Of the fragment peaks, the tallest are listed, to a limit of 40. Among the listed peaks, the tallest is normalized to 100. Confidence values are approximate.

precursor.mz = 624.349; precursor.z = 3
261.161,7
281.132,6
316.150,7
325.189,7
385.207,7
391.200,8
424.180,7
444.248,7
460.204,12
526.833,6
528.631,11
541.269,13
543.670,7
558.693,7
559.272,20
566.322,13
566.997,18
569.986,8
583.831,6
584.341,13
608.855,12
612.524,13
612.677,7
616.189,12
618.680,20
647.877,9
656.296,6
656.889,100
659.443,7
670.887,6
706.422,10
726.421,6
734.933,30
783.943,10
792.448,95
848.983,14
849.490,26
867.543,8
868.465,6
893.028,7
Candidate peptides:
- SSIDGVPYGKAHTLGLKK (prob. 90%)
Modified residues: none | Formula: C84H139N23O25 | Explained intensity: 69% | Backbone bonds with an ion: 8 of 17 | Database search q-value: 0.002 | Measured neutral mass: 1870.025 Da
Labelled peaks: 316.150 (SID internal), 385.207 (IDGV internal), 460.204 (b5), 526.833 (y10++), 528.631 (y15+++), 541.269 (b6-H2O), 559.272 (b6), 618.680 (parent-NH3+++), 647.877 (y12-H2O++), 656.889 (y12++), 659.443 (y6), 706.422 (y13++), 726.421 (y14-NH3++), 734.933 (y14++), 783.943 (y15-NH3++), 792.448 (y15++), 848.983 (y16++), 849.490 (y16++ 13C), 867.543 (y8)

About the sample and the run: The peptides come from proteins digested with trypsin. Recorded on maXis.